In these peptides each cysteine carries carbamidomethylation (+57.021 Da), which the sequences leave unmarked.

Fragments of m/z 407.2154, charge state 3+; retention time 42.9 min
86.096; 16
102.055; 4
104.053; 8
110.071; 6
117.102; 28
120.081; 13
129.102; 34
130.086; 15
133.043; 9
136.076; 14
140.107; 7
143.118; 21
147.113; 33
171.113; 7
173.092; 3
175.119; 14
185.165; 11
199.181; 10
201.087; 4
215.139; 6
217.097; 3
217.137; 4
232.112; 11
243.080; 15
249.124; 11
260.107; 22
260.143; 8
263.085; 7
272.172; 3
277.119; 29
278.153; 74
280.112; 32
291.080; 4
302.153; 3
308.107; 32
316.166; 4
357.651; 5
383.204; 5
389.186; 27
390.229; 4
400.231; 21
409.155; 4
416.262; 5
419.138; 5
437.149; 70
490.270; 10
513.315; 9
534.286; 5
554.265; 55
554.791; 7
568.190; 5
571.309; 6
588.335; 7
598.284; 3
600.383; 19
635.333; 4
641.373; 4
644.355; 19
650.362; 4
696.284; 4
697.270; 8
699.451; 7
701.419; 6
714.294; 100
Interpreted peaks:
86.096: L/I immonium
110.071: H immonium
171.113: a2
175.119: y1
272.172: y2
383.204: y3-NH3
400.231: y3
513.315: y4
641.373: y5
Top candidate: TPGWHQLQPR - high
Matched intensity: 9% | Precursor neutral mass: 1218.624 Da

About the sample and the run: Organisms in this study: Escherichia coli and Homo sapiens. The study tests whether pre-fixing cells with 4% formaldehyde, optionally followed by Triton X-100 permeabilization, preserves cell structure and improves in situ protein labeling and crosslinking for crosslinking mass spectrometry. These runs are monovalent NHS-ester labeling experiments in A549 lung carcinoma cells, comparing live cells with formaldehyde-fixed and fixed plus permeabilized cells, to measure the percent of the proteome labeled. Conditions of this sample: strain: A549; material: cells; treatment: no fixation; dose: 1 mM labeling reagent; time: 30 min labeling; medium: Ham's F-12K with 10% FBS. Proteolysis: trypsin. Spectra were recorded on Orbitrap Eclipse using HCD fragmentation.